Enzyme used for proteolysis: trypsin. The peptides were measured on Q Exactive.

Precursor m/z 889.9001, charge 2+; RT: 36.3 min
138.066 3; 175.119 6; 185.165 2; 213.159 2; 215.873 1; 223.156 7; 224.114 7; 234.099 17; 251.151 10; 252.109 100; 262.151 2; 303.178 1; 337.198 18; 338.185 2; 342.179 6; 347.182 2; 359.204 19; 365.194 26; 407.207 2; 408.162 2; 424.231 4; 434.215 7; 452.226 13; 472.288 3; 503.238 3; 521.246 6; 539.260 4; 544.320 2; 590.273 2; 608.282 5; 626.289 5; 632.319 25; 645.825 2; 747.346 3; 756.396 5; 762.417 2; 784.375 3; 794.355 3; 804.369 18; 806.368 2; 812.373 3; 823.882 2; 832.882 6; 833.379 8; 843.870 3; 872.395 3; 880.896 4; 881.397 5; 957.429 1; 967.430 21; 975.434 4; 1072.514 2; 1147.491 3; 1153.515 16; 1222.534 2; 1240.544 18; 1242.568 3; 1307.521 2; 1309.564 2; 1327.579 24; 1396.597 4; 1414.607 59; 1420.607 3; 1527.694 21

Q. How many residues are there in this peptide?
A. The peptide has 16 residues.

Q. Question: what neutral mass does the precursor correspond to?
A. Applying (m/z − 1.00728) × 2 yields 1777.786 Da.

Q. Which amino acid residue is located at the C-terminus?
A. Arginine, symbol R.

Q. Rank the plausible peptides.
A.
#1 GGHLSSSWYGDC[Carbamidomethyl]LPSR (very strong, 99%)

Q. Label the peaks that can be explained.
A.
175.119 → y1
262.151 → y2
359.204 → y3
472.288 → y4
632.319 → y5
747.346 → y6
804.369 → y7
967.430 → y8
1153.515 → y9
1240.544 → y10
1327.579 → y11
1414.607 → y12
1527.694 → y13
832.882 → y14²⁺
252.109 → b3
365.194 → b4
452.226 → b5
539.260 → b6
626.289 → b7
812.373 → b8
975.434 → b9
1147.491 → b11
1307.521 → b12
1420.607 → b13
342.179 → y3-NH3
1222.534 → y10-H2O
1309.564 → y11-H2O
1396.597 → y12-H2O
823.882 → y14-H2O²⁺
234.099 → b3-H2O
347.182 → b4-H2O
434.215 → b5-H2O
521.246 → b6-H2O
608.282 → b7-H2O
794.355 → b8-H2O
957.429 → b9-H2O
224.114 → a3
337.198 → a4
424.231 → a5
784.375 → a8
880.896 → p-H2O²⁺
223.156 → internal HL-CO
251.151 → internal HL
338.185 → internal HLS
833.379 → y14²⁺ iso1
881.397 → p-H2O²⁺ iso1

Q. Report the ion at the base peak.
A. The peak at m/z 252.109 is the ion b3, which here means the first 3 residues (GGH), charge 1+.